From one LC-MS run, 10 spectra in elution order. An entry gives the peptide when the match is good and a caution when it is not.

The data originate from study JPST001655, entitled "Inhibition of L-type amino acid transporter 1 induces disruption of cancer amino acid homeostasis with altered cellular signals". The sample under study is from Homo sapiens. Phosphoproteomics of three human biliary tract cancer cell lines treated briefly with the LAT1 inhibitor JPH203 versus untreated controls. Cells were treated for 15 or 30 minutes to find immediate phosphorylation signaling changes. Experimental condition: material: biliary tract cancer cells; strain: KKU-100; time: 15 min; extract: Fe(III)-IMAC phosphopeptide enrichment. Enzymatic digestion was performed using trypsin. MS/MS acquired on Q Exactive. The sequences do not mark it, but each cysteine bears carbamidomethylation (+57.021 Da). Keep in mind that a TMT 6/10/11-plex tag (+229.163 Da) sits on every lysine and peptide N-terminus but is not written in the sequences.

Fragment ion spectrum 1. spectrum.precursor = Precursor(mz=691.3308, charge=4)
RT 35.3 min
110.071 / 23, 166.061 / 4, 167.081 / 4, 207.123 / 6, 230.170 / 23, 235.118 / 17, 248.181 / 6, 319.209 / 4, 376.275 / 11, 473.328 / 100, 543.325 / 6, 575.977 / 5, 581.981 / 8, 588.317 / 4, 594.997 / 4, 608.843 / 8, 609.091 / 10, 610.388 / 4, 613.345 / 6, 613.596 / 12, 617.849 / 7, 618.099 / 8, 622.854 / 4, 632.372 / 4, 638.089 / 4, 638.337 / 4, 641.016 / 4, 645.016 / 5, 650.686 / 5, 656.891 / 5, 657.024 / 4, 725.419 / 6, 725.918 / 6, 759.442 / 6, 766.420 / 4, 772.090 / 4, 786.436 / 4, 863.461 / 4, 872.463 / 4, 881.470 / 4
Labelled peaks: no assignments
Call: unassigned
Neutral mass: 2761.294 Da

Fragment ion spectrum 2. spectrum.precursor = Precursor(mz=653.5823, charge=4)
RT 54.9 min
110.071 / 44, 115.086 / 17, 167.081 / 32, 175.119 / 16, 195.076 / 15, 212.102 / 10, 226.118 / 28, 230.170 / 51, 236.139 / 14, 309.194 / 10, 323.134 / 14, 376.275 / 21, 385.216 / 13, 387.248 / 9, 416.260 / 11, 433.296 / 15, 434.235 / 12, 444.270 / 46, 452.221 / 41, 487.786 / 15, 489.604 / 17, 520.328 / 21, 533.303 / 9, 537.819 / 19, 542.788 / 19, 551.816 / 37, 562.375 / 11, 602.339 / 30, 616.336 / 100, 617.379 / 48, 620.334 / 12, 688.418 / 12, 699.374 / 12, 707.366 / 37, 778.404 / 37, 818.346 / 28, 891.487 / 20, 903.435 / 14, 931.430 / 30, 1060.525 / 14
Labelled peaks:
y1: 175.119
y4: 434.235
y5: 533.303
y6: 620.334
y7: 707.366
y8: 778.404
y9: 891.487
b3++: 387.248
b4++: 444.270
b5++: 487.786
b6++: 551.816
b7++: 616.336
b9-H3PO4++: 699.374
tag ion: 230.170
Call: KAN[Deamidated]NSQEPS[Phospho]PQLASSVASTR (prob. 0.70) or KANN[Deamidated]SQEPS[Phospho]PQLASSVASTR (prob. 0.20)
Taxon: Homo sapiens; Neutral mass: 2610.300 Da

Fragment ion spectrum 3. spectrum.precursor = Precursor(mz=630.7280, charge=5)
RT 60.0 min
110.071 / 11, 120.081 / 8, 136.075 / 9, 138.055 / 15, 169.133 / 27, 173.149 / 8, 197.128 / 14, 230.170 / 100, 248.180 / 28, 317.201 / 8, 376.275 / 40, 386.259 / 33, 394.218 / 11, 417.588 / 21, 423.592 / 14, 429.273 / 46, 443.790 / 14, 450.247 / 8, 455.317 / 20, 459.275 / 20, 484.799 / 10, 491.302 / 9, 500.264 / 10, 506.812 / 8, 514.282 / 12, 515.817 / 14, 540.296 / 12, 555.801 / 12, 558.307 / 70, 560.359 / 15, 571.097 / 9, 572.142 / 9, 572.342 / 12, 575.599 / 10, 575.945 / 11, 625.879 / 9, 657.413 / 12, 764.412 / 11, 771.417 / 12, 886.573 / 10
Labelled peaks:
y1: 376.275
y2: 491.302
y5++: 429.273
y9+++: 450.247
b1: 317.201
b6++: 555.801
y9-H3PO4++: 625.879
b4-H3PO4: 558.307
b6-H3PO4++: 506.812
tag ion: 230.170
Call: SGTT[Phospho]PKPVINST[Phospho]PGRT[Phospho]PLRDK (prob. 0.50) or SGTT[Phospho]PKPVINS[Phospho]TPGRT[Phospho]PLRDK (prob. 0.15) or SGT[Phospho]TPKPVINST[Phospho]PGRT[Phospho]PLRDK (prob. 0.10) or another sequence or form (prob. 0.25)
Neutral mass: 3148.604 Da

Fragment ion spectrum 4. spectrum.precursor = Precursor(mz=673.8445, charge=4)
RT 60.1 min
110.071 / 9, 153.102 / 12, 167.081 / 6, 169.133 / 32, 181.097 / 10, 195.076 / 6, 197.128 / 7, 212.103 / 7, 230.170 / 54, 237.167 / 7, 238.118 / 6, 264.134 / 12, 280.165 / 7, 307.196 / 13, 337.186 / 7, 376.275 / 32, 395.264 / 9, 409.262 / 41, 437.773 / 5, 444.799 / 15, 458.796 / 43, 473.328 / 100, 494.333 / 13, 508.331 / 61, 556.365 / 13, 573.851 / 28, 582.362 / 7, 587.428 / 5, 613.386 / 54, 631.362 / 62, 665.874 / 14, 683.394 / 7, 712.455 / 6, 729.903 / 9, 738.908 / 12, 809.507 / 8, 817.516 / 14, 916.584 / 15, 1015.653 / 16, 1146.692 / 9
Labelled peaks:
y1: 376.275
y2: 473.328
y2++: 237.167
b1: 587.428
b3: 817.516
b3++: 409.262
b4: 916.584
b4++: 458.796
b5: 1015.653
b5++: 508.331
b6: 1146.692
b6++: 573.851
b7++: 631.362
y3-H3PO4: 556.365
y4-H3PO4: 613.386
y4-H3PO4++: 307.196
y5-H3PO4: 712.455
y6-H3PO4: 809.507
b8-H3PO4++: 665.874
b9-H3PO4++: 729.903
internal PV-CO: 169.133
internal PV: 197.128
tag ion: 230.170
Call: KTEVVMN[Deamidated]S[Phospho]QQTPVGT[Phospho]PK (prob. 0.90)
Mods: deamidation on N7, phosphorylation on S8 and phosphorylation on T15; Theoretical neutral mass: 2691.3564 Da; Precursor mass error: -2.8 ppm; Taxon: Homo sapiens; Neutral mass: 2691.349 Da

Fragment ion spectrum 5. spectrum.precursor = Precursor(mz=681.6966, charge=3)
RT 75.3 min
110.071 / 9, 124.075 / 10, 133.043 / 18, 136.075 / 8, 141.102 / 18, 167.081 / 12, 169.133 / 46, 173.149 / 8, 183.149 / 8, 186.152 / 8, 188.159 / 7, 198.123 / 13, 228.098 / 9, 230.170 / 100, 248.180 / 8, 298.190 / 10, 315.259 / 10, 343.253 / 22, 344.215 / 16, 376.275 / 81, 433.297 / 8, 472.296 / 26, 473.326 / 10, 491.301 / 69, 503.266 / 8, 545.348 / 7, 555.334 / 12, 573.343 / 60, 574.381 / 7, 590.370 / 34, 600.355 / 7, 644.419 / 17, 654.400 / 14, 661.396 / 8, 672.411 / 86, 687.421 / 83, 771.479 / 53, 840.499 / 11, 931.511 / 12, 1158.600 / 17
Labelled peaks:
y1: 376.275
y2: 491.301
y3: 590.370
y4: 687.421
y4++: 344.215
b1: 343.253
b2: 472.296
b3: 573.343
b4: 672.411
b5: 771.479
b6: 931.511
b3-H2O: 555.334
b4-H2O: 654.400
b9-H3PO4: 1158.600
a1: 315.259
a3: 545.348
a4: 644.419
imm(C(cam)): 133.043
tag ion: 230.170
Call: LETVVCTGS[Phospho]VPVDK isolated at M+1 (prob. 0.55) or LETVVCT[Phospho]GSVPVDK isolated at M+1 (prob. 0.45)
Taxon: Homo sapiens; Neutral mass: 2042.068 Da (M+1 peak)

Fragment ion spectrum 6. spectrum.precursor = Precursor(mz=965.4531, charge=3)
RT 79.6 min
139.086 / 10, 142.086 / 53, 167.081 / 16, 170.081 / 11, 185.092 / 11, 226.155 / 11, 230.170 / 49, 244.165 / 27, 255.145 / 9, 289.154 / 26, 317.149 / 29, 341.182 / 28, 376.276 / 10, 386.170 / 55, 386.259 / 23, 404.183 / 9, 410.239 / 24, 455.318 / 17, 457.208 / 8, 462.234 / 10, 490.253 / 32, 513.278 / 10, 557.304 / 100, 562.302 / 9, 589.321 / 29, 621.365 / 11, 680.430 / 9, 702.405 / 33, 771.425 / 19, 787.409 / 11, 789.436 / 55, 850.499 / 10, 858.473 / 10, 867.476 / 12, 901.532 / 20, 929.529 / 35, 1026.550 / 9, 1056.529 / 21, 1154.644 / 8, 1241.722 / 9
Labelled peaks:
y5: 557.304
y10: 1056.529
b2: 490.253
b3: 589.321
b4: 702.405
b5: 789.436
y2-NH3: 255.145
b5-H2O: 771.425
b8-H3PO4: 1026.550
internal P[Oxidation]GGL: 341.182
tag ion: 230.170
Call: MEVLSPAS[Phospho]P[Oxidation]GGLSDGNPSLSDPSTPR isolated at M+1 (prob. 0.70) or another sequence or form (prob. 0.30)
Neutral mass: 2893.337 Da (M+1 peak)

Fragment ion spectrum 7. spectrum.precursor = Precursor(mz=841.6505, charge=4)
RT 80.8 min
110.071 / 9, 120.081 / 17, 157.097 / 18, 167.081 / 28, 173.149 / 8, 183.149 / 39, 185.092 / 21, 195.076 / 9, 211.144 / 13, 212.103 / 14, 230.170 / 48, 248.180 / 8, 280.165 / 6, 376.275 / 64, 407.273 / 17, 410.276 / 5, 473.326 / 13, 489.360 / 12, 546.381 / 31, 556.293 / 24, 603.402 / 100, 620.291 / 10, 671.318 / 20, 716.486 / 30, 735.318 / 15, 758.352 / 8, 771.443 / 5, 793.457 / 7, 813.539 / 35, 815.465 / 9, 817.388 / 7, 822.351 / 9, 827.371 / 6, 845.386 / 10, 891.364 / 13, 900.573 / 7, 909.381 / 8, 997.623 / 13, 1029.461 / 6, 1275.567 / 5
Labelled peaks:
y1: 376.275
y2: 489.360
y3: 546.381
y4: 603.402
y5: 716.486
y6: 813.539
y6++: 407.273
y7: 900.573
y8: 997.623
b3: 620.291
b3-CH4SO: 556.293
b6-NH3: 891.364
b10-NH3: 1275.567
internal SP-CO: 157.097
internal SP-H2O: 167.081
internal PL-CO: 183.149
internal SP: 185.092
internal PL: 211.144
internal PN: 212.103
imm(F): 120.081
tag ion: 230.170
Call: M[Oxidation]QN[Deamidated]NSSPSISPNTSFT[Phospho]SDGSPSPLGGIK isolated at M+1 (prob. 0.45) or M[Oxidation]QNNSS[Phospho]PSISPNTSFTSDGSPSPLGGIK isolated at M+2 (prob. 0.15) or M[Oxidation]Q[Deamidated]NNSSPSISPNTSFT[Phospho]SDGSPSPLGGIK isolated at M+1 (prob. 0.10) or M[Oxidation]QNNS[Phospho]SPSISPNTSFTSDGSPSPLGGIK isolated at M+2 (prob. 0.05) or another sequence or form (prob. 0.25)
Neutral mass: 3362.573 Da (M+1 peak)

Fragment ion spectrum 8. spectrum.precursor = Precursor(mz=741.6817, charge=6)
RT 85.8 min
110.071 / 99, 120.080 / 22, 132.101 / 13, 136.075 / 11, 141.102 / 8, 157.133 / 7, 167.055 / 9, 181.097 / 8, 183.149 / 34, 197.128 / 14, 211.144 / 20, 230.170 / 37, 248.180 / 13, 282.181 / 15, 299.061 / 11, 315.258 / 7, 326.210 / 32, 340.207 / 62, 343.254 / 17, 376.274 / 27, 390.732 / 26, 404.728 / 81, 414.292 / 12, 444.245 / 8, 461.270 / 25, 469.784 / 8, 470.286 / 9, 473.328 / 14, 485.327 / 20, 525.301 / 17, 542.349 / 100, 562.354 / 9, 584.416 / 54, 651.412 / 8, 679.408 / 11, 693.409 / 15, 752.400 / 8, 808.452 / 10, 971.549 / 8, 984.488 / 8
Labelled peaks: no assignments
Call: no confident match
Neutral mass: 4444.047 Da

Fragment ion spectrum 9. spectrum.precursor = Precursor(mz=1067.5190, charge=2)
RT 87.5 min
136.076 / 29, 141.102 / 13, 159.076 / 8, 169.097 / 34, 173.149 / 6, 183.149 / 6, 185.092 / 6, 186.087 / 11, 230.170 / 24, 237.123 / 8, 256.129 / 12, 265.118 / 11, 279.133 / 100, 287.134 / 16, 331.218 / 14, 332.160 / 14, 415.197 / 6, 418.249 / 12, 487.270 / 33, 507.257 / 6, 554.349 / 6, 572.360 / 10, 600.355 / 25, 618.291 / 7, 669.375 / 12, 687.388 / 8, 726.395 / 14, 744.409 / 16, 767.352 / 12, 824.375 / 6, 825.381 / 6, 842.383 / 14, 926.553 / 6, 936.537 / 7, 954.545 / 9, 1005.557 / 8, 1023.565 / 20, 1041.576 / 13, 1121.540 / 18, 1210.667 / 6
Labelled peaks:
y2: 279.133
b1: 331.218
b2: 418.249
b6: 842.383
b3-H3PO4: 487.270
b4-H3PO4: 600.355
b5-H3PO4: 687.388
b5-H2O: 767.352
b6-H3PO4: 744.409
b6-H2O: 824.375
b8-H3PO4: 954.545
b9-H3PO4: 1041.576
b9-H2O: 1121.540
internal PA-CO: 141.102
internal TG: 159.076
internal PA: 169.097
internal SP: 185.092
internal GQ: 186.087
internal YT-CO: 237.123
internal SPA: 256.129
internal YT: 265.118
internal TGQ: 287.134
internal PAY: 332.160
internal PAYTGQ: 618.291
imm(Y): 136.076
tag ion: 230.170
b6-H2O isotope: 825.381
Call: TSS[Phospho]ISGPLSPAYTGQVPY (prob. 0.80) or another sequence or form (prob. 0.20)
Neutral mass: 2133.023 Da

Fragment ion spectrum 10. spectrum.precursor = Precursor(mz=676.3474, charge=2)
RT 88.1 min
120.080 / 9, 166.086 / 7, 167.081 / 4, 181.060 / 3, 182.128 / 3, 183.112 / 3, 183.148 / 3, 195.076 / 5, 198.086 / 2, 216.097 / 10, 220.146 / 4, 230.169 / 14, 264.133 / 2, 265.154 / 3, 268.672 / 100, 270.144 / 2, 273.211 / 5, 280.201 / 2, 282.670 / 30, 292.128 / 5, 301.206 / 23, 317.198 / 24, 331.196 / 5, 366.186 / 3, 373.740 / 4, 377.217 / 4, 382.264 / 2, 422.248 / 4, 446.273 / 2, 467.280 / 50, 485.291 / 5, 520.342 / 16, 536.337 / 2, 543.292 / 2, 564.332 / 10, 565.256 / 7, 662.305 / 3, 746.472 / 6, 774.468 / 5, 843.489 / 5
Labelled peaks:
y1: 166.086
y2: 265.154
b1: 301.206
b3: 565.256
b4: 662.305
b3-H3PO4: 467.280
b4-H3PO4: 564.332
b6-H3PO4: 774.468
a1: 273.211
imm(F): 120.080
tag ion: 230.169
Call: APS[Phospho]PPLSQVF (prob. 0.99)
Mods: phosphorylation on S3; Theoretical neutral mass: 1350.6788 Da; Precursor mass error: +1.1 ppm; Taxon: Homo sapiens; Neutral mass: 1350.680 Da